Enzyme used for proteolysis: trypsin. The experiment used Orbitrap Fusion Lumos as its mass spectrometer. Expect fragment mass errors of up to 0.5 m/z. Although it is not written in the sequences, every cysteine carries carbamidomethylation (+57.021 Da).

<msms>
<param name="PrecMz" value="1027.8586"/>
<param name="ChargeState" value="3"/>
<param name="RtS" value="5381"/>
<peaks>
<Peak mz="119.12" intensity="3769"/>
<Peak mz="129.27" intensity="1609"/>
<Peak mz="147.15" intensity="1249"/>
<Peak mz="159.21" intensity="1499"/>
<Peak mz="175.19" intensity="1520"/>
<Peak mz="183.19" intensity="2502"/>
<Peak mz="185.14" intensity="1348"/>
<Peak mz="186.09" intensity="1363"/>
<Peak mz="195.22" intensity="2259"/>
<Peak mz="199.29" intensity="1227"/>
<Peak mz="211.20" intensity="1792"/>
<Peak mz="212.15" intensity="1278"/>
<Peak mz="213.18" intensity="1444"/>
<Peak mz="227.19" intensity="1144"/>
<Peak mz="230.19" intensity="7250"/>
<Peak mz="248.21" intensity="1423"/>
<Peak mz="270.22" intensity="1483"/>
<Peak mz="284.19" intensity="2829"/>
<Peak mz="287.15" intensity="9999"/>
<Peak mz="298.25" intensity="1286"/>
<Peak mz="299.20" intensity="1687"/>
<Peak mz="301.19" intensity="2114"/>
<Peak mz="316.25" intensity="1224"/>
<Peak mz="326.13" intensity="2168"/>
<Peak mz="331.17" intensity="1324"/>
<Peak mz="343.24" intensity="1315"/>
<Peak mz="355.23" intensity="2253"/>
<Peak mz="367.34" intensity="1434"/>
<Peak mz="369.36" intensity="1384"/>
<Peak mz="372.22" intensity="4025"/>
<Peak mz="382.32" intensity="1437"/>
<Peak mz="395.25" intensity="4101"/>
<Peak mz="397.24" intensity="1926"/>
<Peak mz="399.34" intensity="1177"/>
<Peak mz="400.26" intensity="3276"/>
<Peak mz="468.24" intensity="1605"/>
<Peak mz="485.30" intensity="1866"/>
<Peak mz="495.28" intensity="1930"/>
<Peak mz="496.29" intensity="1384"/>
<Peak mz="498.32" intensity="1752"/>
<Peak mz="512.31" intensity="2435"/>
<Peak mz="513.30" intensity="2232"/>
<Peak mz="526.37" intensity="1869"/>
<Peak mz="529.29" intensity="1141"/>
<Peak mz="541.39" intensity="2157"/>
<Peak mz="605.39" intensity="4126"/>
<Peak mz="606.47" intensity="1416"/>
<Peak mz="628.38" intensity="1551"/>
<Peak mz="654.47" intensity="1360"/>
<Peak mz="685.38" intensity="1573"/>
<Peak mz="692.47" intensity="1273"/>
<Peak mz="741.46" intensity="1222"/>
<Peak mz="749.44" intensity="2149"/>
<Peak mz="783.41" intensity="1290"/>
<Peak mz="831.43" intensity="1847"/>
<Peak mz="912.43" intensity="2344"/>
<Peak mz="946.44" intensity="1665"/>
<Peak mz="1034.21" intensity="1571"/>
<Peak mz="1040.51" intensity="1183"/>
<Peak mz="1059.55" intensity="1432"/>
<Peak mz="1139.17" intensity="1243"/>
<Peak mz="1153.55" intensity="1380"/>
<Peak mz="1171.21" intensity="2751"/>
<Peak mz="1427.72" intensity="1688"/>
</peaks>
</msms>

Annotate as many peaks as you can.
* 147.15 = y1
* 248.21 = y2
* 395.25 = y3
* 605.39 = y5
* 692.47 = y6
* 749.44 = y7
* 912.43 = y8
* 1040.51 = y9
* 1153.55 = y10
* 1171.21 = y19 2+
* 230.19 = b2
* 287.15 = b3
* 400.26 = b4
* 741.46 = b7
* 213.18 = b2-NH3
* 270.22 = b3-NH3
* 382.32 = b4-H2O
* 495.28 = b5-H2O
* 372.22 = a4
* 159.21 = imm(W)
* 606.47 = y5 iso1

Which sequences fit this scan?
TQGLLLDPIWEQENYKLQYGSPIM(+15.99)TK
Certainty: 0.99

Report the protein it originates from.
Putative major capsid protein (SPN3US_0075, G5DEG8), residues 448 to 473.

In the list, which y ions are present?
y1, y2, y3, y5, y6, y7, y8, y9, y10 and y19.